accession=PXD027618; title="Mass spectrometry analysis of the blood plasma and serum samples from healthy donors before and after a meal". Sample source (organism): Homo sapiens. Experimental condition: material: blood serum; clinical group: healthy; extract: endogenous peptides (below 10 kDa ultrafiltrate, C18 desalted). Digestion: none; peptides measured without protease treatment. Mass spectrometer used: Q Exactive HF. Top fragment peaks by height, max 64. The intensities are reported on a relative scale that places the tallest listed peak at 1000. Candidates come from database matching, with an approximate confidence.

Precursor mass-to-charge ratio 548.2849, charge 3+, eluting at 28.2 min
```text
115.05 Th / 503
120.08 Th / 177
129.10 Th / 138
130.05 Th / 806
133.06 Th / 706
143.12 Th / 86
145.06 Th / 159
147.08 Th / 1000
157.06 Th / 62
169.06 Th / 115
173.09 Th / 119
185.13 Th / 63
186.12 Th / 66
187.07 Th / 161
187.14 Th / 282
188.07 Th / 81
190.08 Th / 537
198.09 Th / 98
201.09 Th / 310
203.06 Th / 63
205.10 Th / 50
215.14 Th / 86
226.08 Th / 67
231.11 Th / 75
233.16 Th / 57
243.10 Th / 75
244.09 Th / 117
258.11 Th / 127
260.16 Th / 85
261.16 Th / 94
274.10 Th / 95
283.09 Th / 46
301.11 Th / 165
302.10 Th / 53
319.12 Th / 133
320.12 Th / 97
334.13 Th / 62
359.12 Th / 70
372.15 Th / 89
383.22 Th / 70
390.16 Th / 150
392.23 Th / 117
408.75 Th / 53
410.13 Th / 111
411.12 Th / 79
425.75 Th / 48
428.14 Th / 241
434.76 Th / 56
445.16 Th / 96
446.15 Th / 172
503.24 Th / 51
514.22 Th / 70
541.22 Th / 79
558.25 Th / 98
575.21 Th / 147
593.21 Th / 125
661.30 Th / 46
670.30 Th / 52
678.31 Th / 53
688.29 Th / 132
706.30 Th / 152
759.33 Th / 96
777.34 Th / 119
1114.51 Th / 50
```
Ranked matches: {"SDNQLQEGKNVIGLQ": "high, 90%"}
Explained intensity: 25%
Bond coverage: 5 of 14
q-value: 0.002
Protein: Transgelin-2 (TAGLN2, P37802)
Species: Homo sapiens
Peak annotations: y1 at 147.08 | y1-NH3 at 130.05 | b4-NH3 at 428.14 | b5 at 558.25 | y2 at 260.16 | b5-NH3 at 541.22 | b2 at 203.06 | b10 at 1114.51